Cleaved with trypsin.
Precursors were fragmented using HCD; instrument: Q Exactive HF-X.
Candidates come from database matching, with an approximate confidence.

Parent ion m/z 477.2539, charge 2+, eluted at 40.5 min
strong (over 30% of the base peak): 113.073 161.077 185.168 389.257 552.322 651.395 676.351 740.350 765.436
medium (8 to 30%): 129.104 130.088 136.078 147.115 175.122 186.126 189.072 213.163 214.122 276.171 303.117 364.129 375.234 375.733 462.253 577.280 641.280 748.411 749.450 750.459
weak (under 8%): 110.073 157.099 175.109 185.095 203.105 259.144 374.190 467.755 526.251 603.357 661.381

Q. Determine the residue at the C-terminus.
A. R, arginine.

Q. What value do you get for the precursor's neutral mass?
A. Neutral mass: 952.493 Da; formula: (m/z − 1.00728) × 2.

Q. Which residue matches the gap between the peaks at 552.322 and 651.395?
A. Difference 99.073, in line with valine (V) (residue mass 99.068).

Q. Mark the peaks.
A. 175.122 y1, 276.171 y2, 389.257 y3, 552.322 y4, 651.395 y5, 765.436 y6, 189.072 b2, 303.117 b3, 259.144 y2-NH3, 748.411 y6-NH3, 161.077 a2, 186.126 int NV-CO, 214.122 int NV, 136.078 imm. Y

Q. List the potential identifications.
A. GMNVYLTR
Probability correct: 99%
Also possible: none

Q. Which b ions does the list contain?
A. b2 and b3.